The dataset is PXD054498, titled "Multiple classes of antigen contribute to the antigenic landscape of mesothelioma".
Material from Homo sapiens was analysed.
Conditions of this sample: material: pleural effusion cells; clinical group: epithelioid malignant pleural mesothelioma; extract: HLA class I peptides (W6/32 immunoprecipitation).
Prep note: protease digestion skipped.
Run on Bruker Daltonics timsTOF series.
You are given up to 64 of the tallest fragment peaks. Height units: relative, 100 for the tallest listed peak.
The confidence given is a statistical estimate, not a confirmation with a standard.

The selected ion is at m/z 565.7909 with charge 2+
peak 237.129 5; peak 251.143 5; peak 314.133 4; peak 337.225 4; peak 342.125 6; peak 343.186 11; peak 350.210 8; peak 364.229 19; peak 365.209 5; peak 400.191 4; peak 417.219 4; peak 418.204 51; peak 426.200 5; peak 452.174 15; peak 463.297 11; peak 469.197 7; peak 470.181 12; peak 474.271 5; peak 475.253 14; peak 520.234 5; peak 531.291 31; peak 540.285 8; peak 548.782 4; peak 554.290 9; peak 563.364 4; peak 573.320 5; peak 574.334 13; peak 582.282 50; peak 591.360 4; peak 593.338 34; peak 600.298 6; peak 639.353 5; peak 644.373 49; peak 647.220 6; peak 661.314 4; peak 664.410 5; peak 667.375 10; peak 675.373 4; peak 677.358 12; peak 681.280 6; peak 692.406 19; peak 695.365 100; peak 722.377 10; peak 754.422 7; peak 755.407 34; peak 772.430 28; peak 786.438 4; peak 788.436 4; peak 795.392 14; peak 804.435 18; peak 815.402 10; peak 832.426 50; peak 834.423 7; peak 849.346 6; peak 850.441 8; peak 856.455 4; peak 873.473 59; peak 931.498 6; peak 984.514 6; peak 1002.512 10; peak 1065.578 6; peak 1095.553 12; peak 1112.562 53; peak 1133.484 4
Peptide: QETQLIHVY - 0.99
Mods: none | Error: -8.4 ppm | Share of listed intensity explained: 60% | Protein's organism: Homo sapiens | Neutral mass: 1129.567 Da | Residues whose order the peaks leave open: none
Fragment annotation:
peak 237.129 5 <internal HV>; peak 251.143 5 <n/a>; peak 314.133 4 <n/a>; peak 337.225 4 <n/a>; peak 342.125 6 <b3-NH3>; peak 343.186 11 <n/a>; peak 350.210 8 <n/a>; peak 364.229 19 <internal LIH>; peak 365.209 5 <n/a>; peak 400.191 4 <y3-H2O>; peak 417.219 4 <b7-NH3++>; peak 418.204 51 <y3>; peak 426.200 5 <n/a>; peak 452.174 15 <n/a>; peak 463.297 11 <internal LIHV>; peak 469.197 7 <b4-H2O>; peak 470.181 12 <b4-NH3>; peak 474.271 5 <n/a>; peak 475.253 14 <b8++>; peak 520.234 5 <n/a>; peak 531.291 31 <y4>; peak 540.285 8 <n/a>; peak 548.782 4 <n/a>; peak 554.290 9 <n/a>; peak 563.364 4 <n/a>; peak 573.320 5 <n/a>; peak 574.334 13 <n/a>; peak 582.282 50 <b5-H2O>; peak 591.360 4 <n/a>; peak 593.338 34 <n/a>; peak 600.298 6 <b5>; peak 639.353 5 <n/a>; peak 644.373 49 <y5>; peak 647.220 6 <n/a>; peak 661.314 4 <n/a>; peak 664.410 5 <n/a>; peak 667.375 10 <n/a>; peak 675.373 4 <n/a>; peak 677.358 12 <n/a>; peak 681.280 6 <n/a>; peak 692.406 19 <n/a>; peak 695.365 100 <b6-H2O>; peak 722.377 10 <n/a>; peak 754.422 7 <n/a>; peak 755.407 34 <y6-NH3>; peak 772.430 28 <y6>; peak 786.438 4 <n/a>; peak 788.436 4 <n/a>; peak 795.392 14 <n/a>; peak 804.435 18 <n/a>; peak 815.402 10 <n/a>; peak 832.426 50 <b7-H2O>; peak 834.423 7 <n/a>; peak 849.346 6 <n/a>; peak 850.441 8 <b7>; peak 856.455 4 <y7-NH3>; peak 873.473 59 <y7>; peak 931.498 6 <b8-H2O>; peak 984.514 6 <y8-H2O>; peak 1002.512 10 <y8>; peak 1065.578 6 <n/a>; peak 1095.553 12 <n/a>; peak 1112.562 53 <n/a>; peak 1133.484 4 <n/a>